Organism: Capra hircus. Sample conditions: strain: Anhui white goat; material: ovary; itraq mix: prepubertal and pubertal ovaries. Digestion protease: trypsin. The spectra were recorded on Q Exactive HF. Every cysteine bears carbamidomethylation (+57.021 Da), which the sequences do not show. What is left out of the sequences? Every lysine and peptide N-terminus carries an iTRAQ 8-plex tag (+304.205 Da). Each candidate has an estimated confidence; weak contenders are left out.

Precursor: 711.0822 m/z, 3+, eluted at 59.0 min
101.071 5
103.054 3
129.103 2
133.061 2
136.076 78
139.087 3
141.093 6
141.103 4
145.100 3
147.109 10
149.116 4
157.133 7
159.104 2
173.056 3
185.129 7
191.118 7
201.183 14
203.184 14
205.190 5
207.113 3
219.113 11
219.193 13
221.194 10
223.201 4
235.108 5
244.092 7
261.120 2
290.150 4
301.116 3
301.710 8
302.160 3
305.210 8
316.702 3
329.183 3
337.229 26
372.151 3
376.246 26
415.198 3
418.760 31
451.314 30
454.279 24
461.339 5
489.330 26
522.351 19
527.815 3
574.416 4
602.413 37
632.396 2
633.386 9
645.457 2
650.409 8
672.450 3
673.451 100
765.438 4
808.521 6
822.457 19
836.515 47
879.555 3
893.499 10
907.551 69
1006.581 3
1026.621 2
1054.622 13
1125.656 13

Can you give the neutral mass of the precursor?
2130.225 Da, from (m/z − 1.00728) × 3.

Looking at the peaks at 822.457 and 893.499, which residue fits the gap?
Gap: 71.042 | Match: alanine (A) | Residue mass: 71.037

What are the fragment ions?
451.31 (y1), 522.35 (y2), 650.41 (y3), 765.44 (y4), 822.46 (y5), 893.50 (y6), 1006.58 (y7), 376.25 (b1), 489.33 (b2), 602.41 (b3), 673.45 (b4), 836.52 (b5), 907.55 (b6), 1054.62 (b7), 1125.66 (b8), 632.40 (y3-H2O), 633.39 (y3-NH3), 461.34 (a2), 574.42 (a3), 645.46 (a4), 808.52 (a5), 879.56 (a6), 1026.62 (a7), 157.13 (int LA-CO), 173.06 (int GD), 185.13 (int LA), 191.12 (int AF-CO), 207.11 (int AY-CO), 219.11 (int AF), 235.11 (int AY), 244.09 (int DQ), 290.15 (int AFA), 372.15 (int AGDQ), 101.07 (Imm-Q), 136.08 (Imm-Y), 305.21 (whole tag)

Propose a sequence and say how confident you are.
ALLAYAFALAGDQAK, confident, 99%

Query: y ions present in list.
y1, y2, y3, y4, y5, y6 and y7.

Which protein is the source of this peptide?
Uncharacterized protein (LOC102175560, A0A452ETX9), residues 1166 to 1180.

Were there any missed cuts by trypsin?
No missed sites.

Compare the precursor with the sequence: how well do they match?
The calculated value is m/z 711.0839, and the resulting error is -2.4 ppm.